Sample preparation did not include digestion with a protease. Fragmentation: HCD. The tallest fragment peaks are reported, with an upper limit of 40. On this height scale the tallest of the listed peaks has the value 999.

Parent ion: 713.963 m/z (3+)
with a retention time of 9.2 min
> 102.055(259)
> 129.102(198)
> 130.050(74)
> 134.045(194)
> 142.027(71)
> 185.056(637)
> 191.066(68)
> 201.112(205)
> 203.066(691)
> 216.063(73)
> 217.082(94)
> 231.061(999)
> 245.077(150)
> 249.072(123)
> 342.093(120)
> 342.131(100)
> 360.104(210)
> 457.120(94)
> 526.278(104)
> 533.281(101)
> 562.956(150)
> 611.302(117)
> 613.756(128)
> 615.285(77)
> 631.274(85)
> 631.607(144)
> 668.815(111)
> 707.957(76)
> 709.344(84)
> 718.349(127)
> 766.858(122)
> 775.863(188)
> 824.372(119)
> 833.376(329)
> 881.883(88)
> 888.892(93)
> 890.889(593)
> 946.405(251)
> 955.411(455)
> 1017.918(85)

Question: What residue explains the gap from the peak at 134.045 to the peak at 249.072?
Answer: The observed gap, 115.027, agrees with the residue mass of aspartate (D), 115.027.

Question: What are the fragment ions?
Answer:
102.055: imm E
134.045: y(1)+
203.066: a(2)+
217.082: int(DT)
231.061: b(2)+
245.077: int(DE)
249.072: y(2)+
342.093: b(3)-H2O+
360.104: b(3)+
457.120: b(4)-H2O+
611.302: y(10)++
668.815: y(11)++
707.957: precursor-H2O+++
709.344: y(12)-H2O++
718.349: y(12)++
766.858: y(13)-H2O++
775.863: y(13)++
824.372: y(14)-H2O++
833.376: y(14)++
881.883: b(15)++
890.889: y(15)++
946.405: b(16)++
955.411: y(16)++

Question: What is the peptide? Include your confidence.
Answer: DDEDDDVDTKKQKTEEDD, probability 99%

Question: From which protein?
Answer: Prothymosin alpha (Ptma, P26350), residues 94 to 111 (shared; other genes: 1).

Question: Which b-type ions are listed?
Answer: b2, b3, b15 and b16.

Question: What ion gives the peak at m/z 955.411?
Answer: That's y(16)++ at m/z 955.411, in other words the last 16 residues (EDDDVDTKKQKTEEDD), charge 2+.